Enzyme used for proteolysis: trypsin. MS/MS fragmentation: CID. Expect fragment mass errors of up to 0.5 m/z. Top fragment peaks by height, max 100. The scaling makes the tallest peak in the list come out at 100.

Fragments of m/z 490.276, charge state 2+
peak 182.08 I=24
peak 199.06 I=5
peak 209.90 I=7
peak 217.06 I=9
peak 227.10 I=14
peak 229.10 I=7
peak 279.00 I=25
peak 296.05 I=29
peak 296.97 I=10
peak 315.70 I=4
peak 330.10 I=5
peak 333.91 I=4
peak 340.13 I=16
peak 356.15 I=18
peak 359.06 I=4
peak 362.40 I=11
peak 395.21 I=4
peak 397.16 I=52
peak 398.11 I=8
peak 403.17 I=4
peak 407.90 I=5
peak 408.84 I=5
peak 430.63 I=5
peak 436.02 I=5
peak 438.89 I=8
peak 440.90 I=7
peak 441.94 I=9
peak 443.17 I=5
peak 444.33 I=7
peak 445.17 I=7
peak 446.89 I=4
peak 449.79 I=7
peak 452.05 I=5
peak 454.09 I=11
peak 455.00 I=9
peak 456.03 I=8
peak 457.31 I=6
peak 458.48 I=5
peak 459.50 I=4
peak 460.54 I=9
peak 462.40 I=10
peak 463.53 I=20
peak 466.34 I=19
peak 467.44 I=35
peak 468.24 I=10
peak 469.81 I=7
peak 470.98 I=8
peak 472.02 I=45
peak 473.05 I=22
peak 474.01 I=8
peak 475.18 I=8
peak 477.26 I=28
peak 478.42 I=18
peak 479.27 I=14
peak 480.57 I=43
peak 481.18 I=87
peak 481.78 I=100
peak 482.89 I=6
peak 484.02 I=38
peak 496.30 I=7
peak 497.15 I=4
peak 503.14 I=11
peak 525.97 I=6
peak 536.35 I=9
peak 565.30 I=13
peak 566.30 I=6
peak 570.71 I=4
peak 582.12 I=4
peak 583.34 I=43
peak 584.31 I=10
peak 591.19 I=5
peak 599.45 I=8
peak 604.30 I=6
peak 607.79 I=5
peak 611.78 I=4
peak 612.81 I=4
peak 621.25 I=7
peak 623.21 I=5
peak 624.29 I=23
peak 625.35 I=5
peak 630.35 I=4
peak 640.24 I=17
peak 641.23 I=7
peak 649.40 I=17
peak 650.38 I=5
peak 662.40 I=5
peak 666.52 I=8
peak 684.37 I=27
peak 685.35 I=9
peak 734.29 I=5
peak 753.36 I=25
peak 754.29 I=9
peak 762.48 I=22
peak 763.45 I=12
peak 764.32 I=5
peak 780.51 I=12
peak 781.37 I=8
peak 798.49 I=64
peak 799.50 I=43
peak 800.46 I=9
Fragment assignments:
y1 182.08
y2 296.05
y3 397.16
y6 640.24
y7 753.36
b2 227.10
b3 340.13
b7 684.37
b8 798.49
y6-NH3 623.21
b5-H2O 466.34
b6-H2O 565.30
b8-H2O 780.51
b6 or y5 583.34
precursor-H2O^2 481.18
y3+i 398.11
y6+i 641.23
b7+i 685.35
y7+i 754.29
Interpretation: ILLGSVTNY
Posterior probability: 99%
Modified residues: none; Elemental formula: C45H74N10O14; Monoisotopic mass: 978.5386 Da; Share of listed intensity explained: 34%; Bond coverage: 5 of 8; Neutral mass: 978.537 Da; Order not shown by the fragments: G4-V6